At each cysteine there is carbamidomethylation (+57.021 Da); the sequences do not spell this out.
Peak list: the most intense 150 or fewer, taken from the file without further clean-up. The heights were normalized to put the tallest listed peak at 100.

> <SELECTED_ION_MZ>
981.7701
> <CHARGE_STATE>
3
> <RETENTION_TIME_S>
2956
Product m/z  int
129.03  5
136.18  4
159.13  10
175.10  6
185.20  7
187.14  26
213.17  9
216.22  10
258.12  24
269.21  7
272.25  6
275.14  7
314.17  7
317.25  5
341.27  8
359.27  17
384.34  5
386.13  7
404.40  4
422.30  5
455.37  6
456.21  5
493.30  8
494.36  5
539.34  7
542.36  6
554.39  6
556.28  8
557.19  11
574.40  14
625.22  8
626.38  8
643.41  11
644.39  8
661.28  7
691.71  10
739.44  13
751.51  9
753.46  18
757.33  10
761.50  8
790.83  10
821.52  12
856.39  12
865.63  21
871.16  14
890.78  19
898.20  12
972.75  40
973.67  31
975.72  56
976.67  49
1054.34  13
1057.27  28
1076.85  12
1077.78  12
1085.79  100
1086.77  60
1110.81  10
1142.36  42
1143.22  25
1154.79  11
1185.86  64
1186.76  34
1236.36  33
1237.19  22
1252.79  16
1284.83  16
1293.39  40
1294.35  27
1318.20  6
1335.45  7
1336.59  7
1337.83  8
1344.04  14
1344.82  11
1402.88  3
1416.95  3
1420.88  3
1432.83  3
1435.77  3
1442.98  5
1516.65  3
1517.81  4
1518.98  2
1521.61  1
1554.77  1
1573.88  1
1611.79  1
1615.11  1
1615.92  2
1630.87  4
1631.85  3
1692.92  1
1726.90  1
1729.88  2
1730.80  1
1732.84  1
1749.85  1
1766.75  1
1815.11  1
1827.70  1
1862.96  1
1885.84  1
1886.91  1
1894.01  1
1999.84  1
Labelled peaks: 1085.79: y19(2+), 1185.86: y21(2+), 975.72: y17(2+), 1142.36: y20(2+), 1293.39: y23(2+), 1236.36: y22(2+), 1057.27: y18(2+), 187.14: b2, 258.12: b3, 865.63: y15(2+), 359.27: b4, 1252.79: b24-18(2+), 574.40: b6, 1344.04: y24(2+), 821.52: y7, 557.19: b6-17, 643.41: b7-18, 757.33: b8-17, 790.83: y21(3+), 159.13: a2, 556.28: b6-18, 341.27: b4-18, 493.30: y4, 661.28: b7, 1336.59: y12-17, 275.14: y2, 455.37: b5-18, 422.30: y3, 404.40: y3-18, 1630.87: y14, 136.18: imm. Y, 1631.85: y14 iso1, 1516.65: y13, 1729.88: y15, 1730.80: y15 iso1
Best match: DAATNTSLGYGYVNYSNTDDAEKAM(ox)QK
Certainty: firm
Calculated monoisotopic mass: 2942.2876 Da
Precursor mass error: +0.3 ppm
Measured neutral mass: 2942.288 Da

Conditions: Organism: Arabidopsis thaliana. The sample: material: seedlings; time: 10 days old. Protease: trypsin. The instrument in this experiment was Orbitrap Fusion. Fragment tolerance: 0.5 m/z.